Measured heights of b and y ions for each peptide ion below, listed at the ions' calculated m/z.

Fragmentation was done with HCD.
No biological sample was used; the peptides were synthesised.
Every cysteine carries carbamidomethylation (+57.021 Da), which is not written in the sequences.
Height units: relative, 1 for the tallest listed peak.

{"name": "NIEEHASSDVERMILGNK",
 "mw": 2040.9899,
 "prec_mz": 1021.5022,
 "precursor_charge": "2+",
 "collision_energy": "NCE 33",
 "mz_array": [147.11,228.13,261.16,318.18,357.18,431.26,675.39],
 "intensity_array": [0.70,1.00,0.12,0.44,0.41,0.31,0.31],
 "annotation": ["y1+","b2+","y2+","y3+","b3+","y4+","y6+"]}

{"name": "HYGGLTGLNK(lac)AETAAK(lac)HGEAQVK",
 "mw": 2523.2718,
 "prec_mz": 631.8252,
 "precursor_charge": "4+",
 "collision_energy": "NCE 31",
 "mz_array": [147.11,246.18,301.13,316.17,343.67,358.15,374.24,384.70,415.17,445.28,472.24,484.76,519.59,520.28,528.26,537.95,555.80,557.29,574.32,575.96,592.81,606.32,629.30,631.99,632.67,670.84,686.33,706.36,743.37,768.40,796.41,799.41,806.42,863.44,913.45,948.49,968.52,1039.55,1110.59,1112.58,1113.57,1184.61,1211.64,1340.68,1411.72],
 "intensity_array": [0.31,0.16,0.22,0.06,0.02,0.02,0.03,0.07,0.15,0.13,0.02,0.10,0.02,0.07,0.21,0.04,0.16,0.53,0.02,0.04,0.01,0.35,0.13,0.01,0.01,0.50,0.61,1.00,0.01,0.37,0.04,0.29,0.24,0.27,0.23,0.05,0.12,0.13,0.04,0.01,0.03,0.01,0.03,0.02,0.04],
 "annotation": ["y1+","y2+","b2+","y6++","b7++","b3+","y3+","y7++","b4+","y4+","b13+++","y8++","b15+++","y9++","b5+","y14+++","y10++","b10++","y5+","y15+++","b11++","y11++","b6+","b17+++","y17+++","y12++","b7+","y13++","b14++","y7+","y22+++","b8+","y14++","y15++","b9+","y17++","y8+","y9+","y10+","y21++","b10+","b11+","y11+","y12+","y13+"]}

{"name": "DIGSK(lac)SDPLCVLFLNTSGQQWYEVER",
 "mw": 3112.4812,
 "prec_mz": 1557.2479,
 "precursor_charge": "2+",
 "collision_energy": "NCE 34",
 "mz_array": [175.12,229.12,532.27,660.32,695.34,775.35,881.42,1194.55,1281.59,1382.63,1496.68,1609.76,1756.83,1869.91],
 "intensity_array": [0.15,0.22,0.21,0.22,0.18,0.28,0.28,0.26,0.36,0.37,1.00,0.35,0.53,0.31],
 "annotation": ["y1+","b2+","y4+","b6+","y5+","b7+","y6+","y9+","y10+","y11+","y12+","y13+","y14+","y15+"]}

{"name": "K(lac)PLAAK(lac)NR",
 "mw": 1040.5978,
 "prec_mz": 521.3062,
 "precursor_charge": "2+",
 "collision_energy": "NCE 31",
 "mz_array": [175.12,289.16,298.18,372.72,377.23,411.26,421.25,482.30,489.28,553.33,560.32,631.35,744.44,841.49],
 "intensity_array": [0.45,0.06,0.29,0.01,0.03,0.49,0.89,0.11,0.12,0.06,0.55,0.85,0.83,1.00],
 "annotation": ["y1+","y2+","b2+","y6++","b6++","b3+","y7++","b4+","y3+","b5+","y4+","y5+","y6+","y7+"]}

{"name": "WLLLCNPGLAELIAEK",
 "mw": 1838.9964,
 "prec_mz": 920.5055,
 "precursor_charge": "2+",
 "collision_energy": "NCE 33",
 "mz_array": [147.11,276.16,300.17,413.25,526.34,686.37,800.41,1067.57,1138.61],
 "intensity_array": [0.10,0.10,1.00,0.41,0.05,0.03,0.01,0.01,0.05],
 "annotation": ["y1+","y2+","b2+","b3+","b4+","b5+","b6+","b9+","b10+"]}

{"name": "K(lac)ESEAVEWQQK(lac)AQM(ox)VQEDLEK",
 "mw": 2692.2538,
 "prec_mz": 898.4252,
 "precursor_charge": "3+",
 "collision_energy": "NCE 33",
 "mz_array": [147.11,276.16,330.17,389.24,417.20,504.27,546.24,617.28,633.31,716.35,744.35,761.37,845.39,860.44,1007.47,1135.53,1206.57,1287.59,1487.70],
 "intensity_array": [0.51,0.16,0.62,0.35,0.40,0.52,0.21,0.34,0.60,0.37,0.25,0.51,0.50,0.46,0.38,0.20,1.00,0.26,0.19],
 "annotation": ["y1+","y2+","b2+","y3+","b3+","y4+","b4+","b5+","y5+","b6+","b11++","y6+","b7+","y7+","y8+","y9+","y10+","b10+","b11+"]}